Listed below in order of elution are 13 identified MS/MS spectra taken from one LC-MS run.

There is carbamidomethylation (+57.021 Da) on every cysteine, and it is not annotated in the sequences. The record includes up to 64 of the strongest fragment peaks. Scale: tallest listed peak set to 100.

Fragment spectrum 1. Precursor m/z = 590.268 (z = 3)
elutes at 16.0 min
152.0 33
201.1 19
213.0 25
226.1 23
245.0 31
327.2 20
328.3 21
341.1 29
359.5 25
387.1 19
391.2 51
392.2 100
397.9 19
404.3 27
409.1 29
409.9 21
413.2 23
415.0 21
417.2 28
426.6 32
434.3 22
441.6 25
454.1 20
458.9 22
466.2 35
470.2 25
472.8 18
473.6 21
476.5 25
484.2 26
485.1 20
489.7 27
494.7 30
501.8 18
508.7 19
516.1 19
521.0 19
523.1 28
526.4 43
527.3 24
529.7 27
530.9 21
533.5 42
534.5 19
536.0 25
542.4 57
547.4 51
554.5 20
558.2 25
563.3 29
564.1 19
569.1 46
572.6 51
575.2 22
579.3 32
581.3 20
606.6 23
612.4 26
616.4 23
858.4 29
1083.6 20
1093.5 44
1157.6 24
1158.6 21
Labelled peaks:
  404.3 y4
  533.5 y5 +E
  466.2 y8^2 +NHM[Oxidation]
  1157.6 y10 +PE
  579.3 y10^2
  226.1 b2 +KP
  341.1 b3 +D
  470.2 b4 +E
  612.4 b6 +AA
  413.2 b11^3
  534.5 y5 isotope
  1158.6 y10 isotope
Peptide: KPDEAAPENHM[Oxidation]EGTAR
Confidence in the match: 99%
Competing matches: none close
Backbone bonds with an ion: 7 of 15 | Taxon: Mus musculus | Residues the ladder does not order: K1-P2, P7-E8, N9-M11, G13-R16

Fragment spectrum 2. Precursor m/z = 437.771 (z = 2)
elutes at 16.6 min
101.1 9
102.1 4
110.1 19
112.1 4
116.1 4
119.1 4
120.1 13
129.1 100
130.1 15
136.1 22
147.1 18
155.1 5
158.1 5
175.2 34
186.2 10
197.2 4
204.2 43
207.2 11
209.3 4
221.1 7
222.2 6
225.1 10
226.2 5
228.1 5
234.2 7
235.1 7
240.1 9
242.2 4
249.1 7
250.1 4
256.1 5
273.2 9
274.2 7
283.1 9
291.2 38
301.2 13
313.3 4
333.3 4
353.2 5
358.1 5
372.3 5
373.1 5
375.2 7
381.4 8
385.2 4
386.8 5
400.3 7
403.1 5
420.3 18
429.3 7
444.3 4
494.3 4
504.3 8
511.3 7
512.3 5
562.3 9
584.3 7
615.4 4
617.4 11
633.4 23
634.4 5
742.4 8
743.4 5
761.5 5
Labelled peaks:
  147.1 y1 +K
  234.2 y2 +S
  333.3 y3 +V
  562.3 y5 +TQ
  633.4 y6 +A
  761.5 y7 +K
  381.4 y7^2
  242.2 b2 +LK
  313.3 b3 +A
  129.1 y1-H2O
  444.3 y4-NH3
  615.4 y6-H2O
  225.1 b2-NH3
  634.4 y6 isotope
Peptide: LKATQVSK
Confidence in the match: 90%
Competing matches: QIKTISGK 5%
Different peptides fit this precursor.
Backbone bonds with an ion: 6 of 7 | Residues the ladder does not order: T4-Q5

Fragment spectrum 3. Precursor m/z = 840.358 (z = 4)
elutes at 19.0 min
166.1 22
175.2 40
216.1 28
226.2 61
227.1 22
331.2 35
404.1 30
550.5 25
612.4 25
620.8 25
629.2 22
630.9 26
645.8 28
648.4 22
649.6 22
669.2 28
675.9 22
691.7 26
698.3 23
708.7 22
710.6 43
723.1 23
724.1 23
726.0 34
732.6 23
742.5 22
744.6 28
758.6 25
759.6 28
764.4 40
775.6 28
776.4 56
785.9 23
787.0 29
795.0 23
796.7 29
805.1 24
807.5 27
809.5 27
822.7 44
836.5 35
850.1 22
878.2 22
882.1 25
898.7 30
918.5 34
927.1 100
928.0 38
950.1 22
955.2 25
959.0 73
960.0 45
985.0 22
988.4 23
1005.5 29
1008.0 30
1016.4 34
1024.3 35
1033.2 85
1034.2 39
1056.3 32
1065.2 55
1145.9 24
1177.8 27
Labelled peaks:
  175.2 y1 +R
  331.2 y2 +R
  166.1 y2^2
  550.5 y16^3
  882.1 y18^2 +GG
  620.8 y19^3 +P
  959.0 y20^2 +G
  1016.4 y21^2 +D
  1065.2 y22^2 +P
  710.6 y22^3
  1177.8 y24^2 +PK
  404.1 b3 +NEC
  1005.5 b8
  226.2 b2-H2O
  629.2 b5-NH3
  988.4 b8-NH3
  216.1 a2
  1033.2 b21^2 or y30-H2O^3
Peptide: NECNQCKAPKPDGPGGGPGGSHM[Oxidation]GGNYGDDRR
Confidence in the match: 90%
Competing matches: none close
Backbone bonds with an ion: 10 of 31 | Residues the ladder does not order: N1-C3, N4-A8, P9-K10, G17-D30

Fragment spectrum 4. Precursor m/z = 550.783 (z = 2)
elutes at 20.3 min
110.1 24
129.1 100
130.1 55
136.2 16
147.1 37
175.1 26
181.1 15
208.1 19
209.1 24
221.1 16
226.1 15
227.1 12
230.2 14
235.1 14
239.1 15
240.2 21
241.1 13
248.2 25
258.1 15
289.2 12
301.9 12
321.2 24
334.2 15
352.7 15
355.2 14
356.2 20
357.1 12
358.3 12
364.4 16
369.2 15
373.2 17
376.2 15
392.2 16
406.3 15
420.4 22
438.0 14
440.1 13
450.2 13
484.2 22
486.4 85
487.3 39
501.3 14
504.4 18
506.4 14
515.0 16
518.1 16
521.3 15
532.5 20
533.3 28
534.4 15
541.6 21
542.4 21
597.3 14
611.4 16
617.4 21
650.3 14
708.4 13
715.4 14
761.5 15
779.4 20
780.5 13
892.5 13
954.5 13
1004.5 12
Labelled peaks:
  147.1 y1 +K
  248.2 y2 +T
  376.2 y3 +K
  504.4 y4 +Q
  617.4 y5 +L
  373.2 y6^2 +Q
  227.1 b2 +[Gln->pyro-Glu]-QD
  356.2 b3 +E
  484.2 b4 +Q
  597.3 b5 +L
  954.5 b8 +QKT
  129.1 y1-H2O
  230.2 y2-H2O
  209.1 b2-H2O
  486.4 y8-H2O^2 or y4-H2O
Peptide: [Gln->pyro-Glu]-QDEQLQKTK
Confidence in the match: 99%
Competing matches: none close
Backbone bonds with an ion: 7 of 8 | Taxon: Mus musculus | Residues the ladder does not order: Q1-D2

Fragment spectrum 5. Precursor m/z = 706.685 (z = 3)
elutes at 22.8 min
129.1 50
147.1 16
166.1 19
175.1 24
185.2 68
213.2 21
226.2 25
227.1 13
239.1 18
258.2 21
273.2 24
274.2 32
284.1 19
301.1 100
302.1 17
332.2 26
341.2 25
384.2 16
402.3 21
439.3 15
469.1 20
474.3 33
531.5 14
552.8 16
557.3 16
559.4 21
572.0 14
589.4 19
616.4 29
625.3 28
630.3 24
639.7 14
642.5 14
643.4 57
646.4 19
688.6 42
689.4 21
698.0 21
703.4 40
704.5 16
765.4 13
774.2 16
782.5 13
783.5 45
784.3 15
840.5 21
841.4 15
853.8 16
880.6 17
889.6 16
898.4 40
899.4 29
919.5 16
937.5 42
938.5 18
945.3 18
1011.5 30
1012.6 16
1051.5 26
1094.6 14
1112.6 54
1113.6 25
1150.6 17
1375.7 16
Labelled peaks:
  147.1 y1 +K
  559.4 y5
  646.4 y6 +S
  703.4 y7 +G
  937.5 y9 +PH
  1051.5 y10 +N
  1150.6 y11 +V
  1375.7 y13 +PK
  688.6 y13^2
  774.2 y15^2 +GN
  853.8 y16^2 +C
  889.6 y17^2 +A
  213.2 b2 +VI
  341.2 b3 +Q
  129.1 y1-H2O
  258.2 y2-H2O
  919.5 y9-H2O
  880.6 y17-H2O^2
  185.2 a2
  840.5 y8 or b8
  704.5 y7 isotope
  938.5 y9 isotope
Peptide: VIQACGNPKVNPHGSGPEEK
Confidence in the match: 99%
Competing matches: none close
Backbone bonds with an ion: 12 of 19 | Taxon: Mus musculus | Residues the ladder does not order: V1-I2, G6-N7, P8-K9, P12-H13, G16-E19

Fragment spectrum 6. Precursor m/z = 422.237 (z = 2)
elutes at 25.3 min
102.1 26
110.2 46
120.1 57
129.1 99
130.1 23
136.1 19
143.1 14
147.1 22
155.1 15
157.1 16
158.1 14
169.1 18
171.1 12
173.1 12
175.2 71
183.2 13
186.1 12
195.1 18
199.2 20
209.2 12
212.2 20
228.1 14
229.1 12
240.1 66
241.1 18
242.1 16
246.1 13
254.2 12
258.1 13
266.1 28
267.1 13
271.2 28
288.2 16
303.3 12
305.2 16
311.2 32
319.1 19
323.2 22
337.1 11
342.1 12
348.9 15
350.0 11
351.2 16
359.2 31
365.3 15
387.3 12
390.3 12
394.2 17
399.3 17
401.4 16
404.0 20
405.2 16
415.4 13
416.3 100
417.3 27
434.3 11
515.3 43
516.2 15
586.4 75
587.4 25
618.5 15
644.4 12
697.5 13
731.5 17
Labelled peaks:
  175.2 y1 +R
  288.2 y2 +I
  359.2 y3 +A
  416.3 y4 +G
  515.3 y5 +V
  586.4 y6 +A
  258.1 b2 +EQ
  271.2 y2-NH3
  399.3 y4-NH3
  697.5 y7-NH3
  240.1 b2-H2O
  311.2 b3-H2O
  102.1 a1
  417.3 y4 isotope
  516.2 y5 isotope
  587.4 y6 isotope
Peptide: EQAVGAIR
Confidence in the match: 99%
Competing matches: none close
Backbone bonds with an ion: 6 of 7 | Taxon: Mus musculus | Residues the ladder does not order: E1-Q2

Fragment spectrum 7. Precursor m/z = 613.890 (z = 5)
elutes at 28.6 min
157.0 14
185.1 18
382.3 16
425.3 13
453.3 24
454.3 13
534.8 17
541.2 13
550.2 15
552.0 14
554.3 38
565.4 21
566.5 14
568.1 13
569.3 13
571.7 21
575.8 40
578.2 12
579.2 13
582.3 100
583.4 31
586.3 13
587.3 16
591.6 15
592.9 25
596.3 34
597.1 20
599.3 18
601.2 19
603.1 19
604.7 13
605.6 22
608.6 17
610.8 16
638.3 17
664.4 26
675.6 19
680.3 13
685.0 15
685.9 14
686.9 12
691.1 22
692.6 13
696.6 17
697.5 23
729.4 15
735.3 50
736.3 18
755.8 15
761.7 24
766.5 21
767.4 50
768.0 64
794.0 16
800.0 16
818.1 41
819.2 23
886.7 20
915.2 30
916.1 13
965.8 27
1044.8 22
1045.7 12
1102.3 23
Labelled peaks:
  818.1 y12^2
  886.7 y13^2 +H
  591.6 y13^3
  915.2 y14^2 +G
  1044.8 y17^2 +GTT
  1102.3 y18^2 +D
  735.3 y18^3
  382.3 b4
  453.3 b5 +A
  582.3 b6 +E
  766.5 b8 +PS
  965.8 y15^2 or y7
  583.4 b6 isotope
Peptide: RPGAAEPSPDGTTGHTYNQYTQRYNQR
Confidence in the match: 99%
Competing matches: none close
Backbone bonds with an ion: 9 of 26 | Taxon: Mus musculus | Residues the ladder does not order: R1-A4, P7-S8, G11-T13, T16-R27

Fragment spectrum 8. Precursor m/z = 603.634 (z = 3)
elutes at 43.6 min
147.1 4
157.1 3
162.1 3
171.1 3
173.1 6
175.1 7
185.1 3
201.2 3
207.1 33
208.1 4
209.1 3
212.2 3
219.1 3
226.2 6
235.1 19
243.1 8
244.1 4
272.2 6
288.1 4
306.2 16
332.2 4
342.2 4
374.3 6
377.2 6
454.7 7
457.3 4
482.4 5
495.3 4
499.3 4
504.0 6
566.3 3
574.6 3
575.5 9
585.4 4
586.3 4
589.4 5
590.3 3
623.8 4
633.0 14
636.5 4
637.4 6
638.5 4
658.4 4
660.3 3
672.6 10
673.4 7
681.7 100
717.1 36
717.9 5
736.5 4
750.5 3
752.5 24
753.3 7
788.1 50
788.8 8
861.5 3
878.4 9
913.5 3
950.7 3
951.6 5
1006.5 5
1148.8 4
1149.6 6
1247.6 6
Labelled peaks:
  175.1 y1 +R
  272.2 y2 +P
  499.3 y4 +AR
  589.4 y10^2
  633.0 y11^2 +S
  681.7 y12^2 +P
  717.1 y13^2 +A
  752.5 y14^2 +A
  788.1 y15^2 +A
  235.1 b2 +SF
  306.2 b3 +A
  377.2 b4 +A
  157.1 y1-H2O
  672.6 y12-H2O^2
  288.1 b3-H2O
  207.1 a2
Peptide: SFAAAPSSCGFQVARPR
Confidence in the match: 99%
Competing matches: none close
Backbone bonds with an ion: 9 of 16 | Taxon: Mus musculus | Residues the ladder does not order: S1-F2, S8-V13, A14-R15

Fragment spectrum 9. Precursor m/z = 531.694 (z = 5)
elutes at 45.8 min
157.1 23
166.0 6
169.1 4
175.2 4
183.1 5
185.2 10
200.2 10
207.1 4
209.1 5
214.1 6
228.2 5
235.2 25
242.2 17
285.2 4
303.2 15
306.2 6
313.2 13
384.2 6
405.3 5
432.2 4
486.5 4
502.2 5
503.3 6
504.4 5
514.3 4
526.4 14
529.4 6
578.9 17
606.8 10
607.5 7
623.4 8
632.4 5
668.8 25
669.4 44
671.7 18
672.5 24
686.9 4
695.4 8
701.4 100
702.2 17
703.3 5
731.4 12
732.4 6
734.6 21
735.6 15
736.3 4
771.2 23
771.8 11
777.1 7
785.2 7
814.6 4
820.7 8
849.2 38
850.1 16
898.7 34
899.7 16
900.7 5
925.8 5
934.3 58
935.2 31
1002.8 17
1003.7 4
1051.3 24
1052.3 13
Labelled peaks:
  175.2 y1 +R
  303.2 y2 +Q
  432.2 y3 +E
  529.4 y4 +P
  731.4 y6 +TT
  606.8 y10^2
  820.7 y14^2
  849.2 y15^2 +G
  898.7 y16^2 +V
  934.3 y17^2 +A
  1002.8 y18^2 +H
  668.8 y18^3
  1051.3 y19^2 +P
  701.4 y19^3
  214.1 b3 +AAA
  157.1 y1-H2O
  285.2 y2-H2O
  526.4 a6
  732.4 y6 isotope
Peptide: AAALQVPHAVGAVKELRPDTTPEQR
Confidence in the match: 99%
Competing matches: none close
Backbone bonds with an ion: 13 of 24 | Taxon: Mus musculus | Residues the ladder does not order: L4-V6, A12-E15, L16-D19

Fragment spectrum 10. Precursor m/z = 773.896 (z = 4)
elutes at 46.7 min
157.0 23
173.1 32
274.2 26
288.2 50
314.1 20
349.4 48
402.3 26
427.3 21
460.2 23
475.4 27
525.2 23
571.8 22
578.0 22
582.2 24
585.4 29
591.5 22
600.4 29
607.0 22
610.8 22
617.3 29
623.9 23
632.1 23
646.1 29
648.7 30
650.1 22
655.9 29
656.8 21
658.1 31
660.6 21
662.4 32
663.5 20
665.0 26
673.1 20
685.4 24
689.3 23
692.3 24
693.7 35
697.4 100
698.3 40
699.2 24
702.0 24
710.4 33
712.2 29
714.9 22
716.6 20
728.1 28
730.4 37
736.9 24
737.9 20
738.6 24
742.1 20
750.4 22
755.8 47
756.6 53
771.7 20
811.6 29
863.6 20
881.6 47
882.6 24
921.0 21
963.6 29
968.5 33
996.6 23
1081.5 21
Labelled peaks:
  402.3 y4
  600.4 y6 +PT
  697.4 y7 +P
  349.4 y7^2
  881.6 y9 +PS
  1081.5 y11 +IS
  173.1 b2 +TA
  571.8 b12^2
  665.0 b14^2 +EG
  288.2 y3-NH3
  968.5 y10 or b10
  698.3 y7 isotope
  882.6 y9 isotope
Peptide: TAAPKETPATSSEGVTAVPSEISPSPPTPASK
Confidence in the match: 90%
Competing matches: none close
Backbone bonds with an ion: 8 of 31 | Taxon: Mus musculus | Residues the ladder does not order: T1-A2, A3-S12, E13-G14, V15-E21, I22-S23, P24-S25, P27-T28, P29-K32

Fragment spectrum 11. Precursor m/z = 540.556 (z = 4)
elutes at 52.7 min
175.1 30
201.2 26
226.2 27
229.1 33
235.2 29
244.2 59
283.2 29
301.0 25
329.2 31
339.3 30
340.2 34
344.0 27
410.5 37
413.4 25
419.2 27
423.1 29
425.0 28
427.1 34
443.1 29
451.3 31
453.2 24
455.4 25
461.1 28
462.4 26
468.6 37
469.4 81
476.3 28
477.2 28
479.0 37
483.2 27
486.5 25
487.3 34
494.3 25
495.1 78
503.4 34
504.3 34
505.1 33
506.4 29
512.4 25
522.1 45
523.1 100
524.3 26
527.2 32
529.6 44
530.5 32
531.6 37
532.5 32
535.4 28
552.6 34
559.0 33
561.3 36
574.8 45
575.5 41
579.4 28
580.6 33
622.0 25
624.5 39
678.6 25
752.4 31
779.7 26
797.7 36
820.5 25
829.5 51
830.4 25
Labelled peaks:
  244.2 y2 +PK
  469.4 y5 +PGA
  235.2 y5^2
  797.7 y8 +SIQ
  506.4 y10^2 +IT
  622.0 y12^2 +AC
  820.5 b7
  495.1 b9^2 +PA
  574.8 b10^2 +C
  579.4 y6-H2O
  226.2 a2 or y2-H2O
Peptide: RPKPLIDPACITSIQPGAPK
Confidence in the match: 90%
Competing matches: none close
Backbone bonds with an ion: 7 of 19 | Taxon: Mus musculus | Residues the ladder does not order: R1-D7, I11-T12, S13-Q15, P16-A18, P19-K20

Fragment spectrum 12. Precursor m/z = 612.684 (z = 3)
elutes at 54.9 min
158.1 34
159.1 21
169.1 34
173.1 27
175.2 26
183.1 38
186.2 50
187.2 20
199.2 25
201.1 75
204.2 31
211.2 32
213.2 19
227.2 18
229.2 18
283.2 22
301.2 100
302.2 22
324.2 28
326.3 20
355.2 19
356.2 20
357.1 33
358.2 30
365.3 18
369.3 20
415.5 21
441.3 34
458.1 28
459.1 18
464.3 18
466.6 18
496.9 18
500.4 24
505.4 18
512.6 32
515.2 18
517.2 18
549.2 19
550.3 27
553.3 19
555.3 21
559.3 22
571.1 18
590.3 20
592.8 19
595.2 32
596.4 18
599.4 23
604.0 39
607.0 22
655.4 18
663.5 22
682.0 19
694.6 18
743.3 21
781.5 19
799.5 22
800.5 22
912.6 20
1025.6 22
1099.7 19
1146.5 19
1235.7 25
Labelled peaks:
  204.2 y2 +GK
  1099.7 y10
  550.3 y10^2
  663.5 y12^2 +LI
  186.2 b2 +NA
  169.1 b2-NH3
  158.1 a2
  283.2 b3-H2O or y3-H2O
  301.2 y3 or b3
Peptide: NADPILISLKHGYIPGK
Confidence in the match: 90%
Competing matches: none close
Backbone bonds with an ion: 4 of 16 | Taxon: Mus musculus | Residues the ladder does not order: N1-A2, D3-I5, S8-P15, G16-K17

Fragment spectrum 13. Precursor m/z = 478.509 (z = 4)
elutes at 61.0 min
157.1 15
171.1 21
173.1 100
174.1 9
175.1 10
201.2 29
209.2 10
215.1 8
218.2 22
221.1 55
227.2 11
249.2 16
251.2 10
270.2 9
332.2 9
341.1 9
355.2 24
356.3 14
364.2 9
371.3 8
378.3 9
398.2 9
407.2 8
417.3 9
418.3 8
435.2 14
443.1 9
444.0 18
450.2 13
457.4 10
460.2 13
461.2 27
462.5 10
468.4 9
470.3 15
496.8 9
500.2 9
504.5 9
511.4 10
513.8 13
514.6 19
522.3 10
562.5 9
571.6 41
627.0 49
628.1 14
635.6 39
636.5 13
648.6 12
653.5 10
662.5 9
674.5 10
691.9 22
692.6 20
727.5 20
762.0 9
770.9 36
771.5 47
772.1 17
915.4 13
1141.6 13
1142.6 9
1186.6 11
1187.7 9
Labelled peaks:
  218.2 y2 +AK
  355.2 y3 +H
  468.4 y4 +L
  457.4 y7^2 +CRE
  513.8 y8^2 +L
  1141.6 y9 +D
  571.6 y9^2
  635.6 y10^2 +Q
  691.9 y11^2 +L
  727.5 y12^2 +A
  770.9 y13^2 +S
  171.1 b2 +GL
  371.3 b4 +SL
  443.1 b9^2
  500.2 b10^2 +L
  201.2 y2-NH3
  511.4 b6-H2O
  1142.6 y9 isotope
Peptide: GLSLSALQDLCRELHAK
Confidence in the match: 99%
Competing matches: none close
Backbone bonds with an ion: 11 of 16 | Taxon: Mus musculus | Residues the ladder does not order: G1-L2, S3-L4, C11-E13, A16-K17

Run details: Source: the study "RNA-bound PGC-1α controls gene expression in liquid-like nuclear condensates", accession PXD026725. The sample was prepared from Mus musculus. Protease: trypsin. Fragment m/z values are accurate only to about 0.5.